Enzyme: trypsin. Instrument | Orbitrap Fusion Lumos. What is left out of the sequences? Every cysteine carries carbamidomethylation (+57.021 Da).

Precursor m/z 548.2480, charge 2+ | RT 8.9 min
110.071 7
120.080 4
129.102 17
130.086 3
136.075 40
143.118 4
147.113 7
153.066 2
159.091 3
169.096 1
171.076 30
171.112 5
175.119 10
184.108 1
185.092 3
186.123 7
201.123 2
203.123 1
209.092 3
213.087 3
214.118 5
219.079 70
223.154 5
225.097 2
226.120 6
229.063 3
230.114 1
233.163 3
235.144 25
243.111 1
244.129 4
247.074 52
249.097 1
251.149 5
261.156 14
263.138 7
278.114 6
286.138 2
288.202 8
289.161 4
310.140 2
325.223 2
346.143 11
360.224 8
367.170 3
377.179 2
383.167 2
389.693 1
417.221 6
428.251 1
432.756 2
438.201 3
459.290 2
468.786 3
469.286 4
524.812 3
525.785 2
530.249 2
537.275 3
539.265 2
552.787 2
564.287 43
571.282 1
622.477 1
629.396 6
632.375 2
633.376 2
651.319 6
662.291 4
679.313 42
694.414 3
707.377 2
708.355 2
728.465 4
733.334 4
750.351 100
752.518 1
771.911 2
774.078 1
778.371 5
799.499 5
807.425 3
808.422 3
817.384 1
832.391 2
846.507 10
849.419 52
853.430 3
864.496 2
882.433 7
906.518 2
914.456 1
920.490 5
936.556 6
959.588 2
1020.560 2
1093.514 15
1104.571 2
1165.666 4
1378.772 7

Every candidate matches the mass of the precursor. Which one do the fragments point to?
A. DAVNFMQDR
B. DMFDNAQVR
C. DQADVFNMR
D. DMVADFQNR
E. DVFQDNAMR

D, that is, DMVADFQNR. b and y ions matched: 2 for A, 3 for B, 1 for C, 9 for D and 1 for E.

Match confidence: 99%
Peak labels:
immonium F 120.080
internal VA-CO 143.118
internal VA 171.112
y1+ 175.119
a2+ 219.079
b2-H2O+ 229.063
internal QN 243.111
b2+ 247.074
internal VAD 286.138
y2+ 289.161
b3+ 346.143
y6-NH3++ 367.170
y3+ 417.221
y4+ 564.287
y5-NH3+ 662.291
y5+ 679.313
y6+ 750.351
y7-NH3+ 832.391
y7+ 849.419